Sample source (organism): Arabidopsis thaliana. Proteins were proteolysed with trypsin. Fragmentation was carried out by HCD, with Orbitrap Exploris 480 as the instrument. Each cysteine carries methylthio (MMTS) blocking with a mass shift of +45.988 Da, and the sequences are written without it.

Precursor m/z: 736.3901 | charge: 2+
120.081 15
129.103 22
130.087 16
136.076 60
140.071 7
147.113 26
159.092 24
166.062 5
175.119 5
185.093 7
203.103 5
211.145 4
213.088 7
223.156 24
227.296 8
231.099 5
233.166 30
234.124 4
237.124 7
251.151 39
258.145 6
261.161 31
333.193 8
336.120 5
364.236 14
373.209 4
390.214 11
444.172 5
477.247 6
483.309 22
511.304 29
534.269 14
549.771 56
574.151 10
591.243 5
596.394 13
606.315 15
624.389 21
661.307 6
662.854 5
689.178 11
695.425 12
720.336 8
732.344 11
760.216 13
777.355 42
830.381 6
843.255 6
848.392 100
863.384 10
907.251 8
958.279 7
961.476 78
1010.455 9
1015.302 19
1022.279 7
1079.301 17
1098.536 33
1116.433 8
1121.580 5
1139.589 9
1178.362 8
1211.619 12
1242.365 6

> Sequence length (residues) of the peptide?
Number of residues: 14.

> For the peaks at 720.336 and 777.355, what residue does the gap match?
Gap 57.019: glycine (G), residue mass 57.021.

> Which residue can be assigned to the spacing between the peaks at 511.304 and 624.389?
A gap of 113.085 fits leucine or isoleucine (L/I), residue mass 113.084.

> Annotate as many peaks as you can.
{"147.11": "y1 +K", "333.19": "y2 +W", "390.21": "y3 +G", "477.25": "y4 +S", "534.27": "y5 +G", "720.34": "y7 +GE", "777.36": "y8 +G", "848.39": "y9 +A", "961.48": "y10 +L", "1098.54": "y11 +H", "549.77": "y11^2", "1211.62": "y12 +L", "606.32": "y12^2", "662.85": "y13^2 +L", "261.16": "b2 +FL", "511.30": "b4 +LH", "624.39": "b5 +L", "695.43": "b6 +A", "1139.59": "b12", "129.10": "y1-H2O", "130.09": "y1-NH3", "830.38": "y9-H2O", "1121.58": "b12-H2O", "233.17": "a2", "483.31": "a4", "596.39": "a5", "223.16": "int LH-CO", "251.15": "int LH", "364.24": "int LLH", "120.08": "imm(F)", "159.09": "imm(W)"}

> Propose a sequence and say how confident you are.
FLLHLAGGEGSGWK
Posterior probability: 99%

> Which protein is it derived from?
Dynamin-2A (DRP2A, Q9SE83), residues 349 to 362; it is shared, with other genes numbering 7.

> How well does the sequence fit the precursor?
Calculated m/z: 736.3883; error: +2.5 ppm.

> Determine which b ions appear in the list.
b2, b4, b5, b6 and b12.